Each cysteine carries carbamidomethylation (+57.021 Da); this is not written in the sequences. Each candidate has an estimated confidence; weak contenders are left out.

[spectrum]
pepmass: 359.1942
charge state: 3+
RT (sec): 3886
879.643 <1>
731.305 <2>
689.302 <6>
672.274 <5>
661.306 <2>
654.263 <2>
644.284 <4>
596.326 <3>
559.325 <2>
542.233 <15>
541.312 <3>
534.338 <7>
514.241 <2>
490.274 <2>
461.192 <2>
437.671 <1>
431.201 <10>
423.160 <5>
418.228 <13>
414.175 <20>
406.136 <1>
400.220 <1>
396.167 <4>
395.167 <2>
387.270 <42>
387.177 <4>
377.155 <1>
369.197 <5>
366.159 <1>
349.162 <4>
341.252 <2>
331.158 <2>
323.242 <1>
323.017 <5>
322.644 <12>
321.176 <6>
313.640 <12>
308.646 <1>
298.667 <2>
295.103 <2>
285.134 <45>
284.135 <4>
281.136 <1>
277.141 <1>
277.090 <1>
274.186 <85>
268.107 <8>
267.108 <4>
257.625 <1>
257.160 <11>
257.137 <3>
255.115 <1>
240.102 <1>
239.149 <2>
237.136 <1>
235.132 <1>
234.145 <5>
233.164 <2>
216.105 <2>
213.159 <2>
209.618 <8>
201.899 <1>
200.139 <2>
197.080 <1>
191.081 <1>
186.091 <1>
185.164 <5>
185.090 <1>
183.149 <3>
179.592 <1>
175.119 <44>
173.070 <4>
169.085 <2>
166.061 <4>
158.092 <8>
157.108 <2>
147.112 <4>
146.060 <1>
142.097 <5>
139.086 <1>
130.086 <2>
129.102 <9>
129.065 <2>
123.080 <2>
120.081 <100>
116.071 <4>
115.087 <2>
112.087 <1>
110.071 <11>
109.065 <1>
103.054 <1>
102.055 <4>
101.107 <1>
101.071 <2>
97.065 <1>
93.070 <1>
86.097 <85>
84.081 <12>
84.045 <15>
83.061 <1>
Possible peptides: {"FHEQFIVR": 0.99}
PTMs: none | Chemical formula: C51H74N14O12 | Calculated mass: 1074.5611 Da | Intensity explained: 70% | Backbone bonds with an ion: 6 of 7 | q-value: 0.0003 | Taxon: Mus musculus | Neutral mass: 1074.561 Da
Explained peaks:
- 84.045: imm. E-H2O
- 86.097: imm. L/I
- 101.071: imm. Q
- 102.055: imm. E
- 110.071: imm. H
- 112.087: imm. R-NH3
- 120.081: imm. F
- 157.108: y1-H2O
- 158.092: y1-NH3
- 175.119: y1
- 185.164: int. IV-CO
- 213.159: int. IV
- 257.137: a2
- 257.160: y2-NH3
- 267.108: int. HE
- 274.186: y2
- 285.134: b2
- 377.155: int. HEQ-H2O
- 387.270: y3
- 395.167: int. HEQ
- 396.167: b3-H2O
- 414.175: b3
- 514.241: a4
- 534.338: y4
- 542.233: b4
- 661.306: a5
- 672.274: b5-NH3
- 689.302: b5

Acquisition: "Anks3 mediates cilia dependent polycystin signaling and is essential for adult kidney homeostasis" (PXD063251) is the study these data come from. Organism of origin: Mus musculus. Sample conditions: strain: Pkd1 flox/flox; Pax8rtTA; TetOCre; material: primary kidney cell culture; extract: anti-Anks3 immunoprecipitate, 75 kDa gel band. The proteins had been digested by trypsin. Instrument of acquisition: Q Exactive Plus.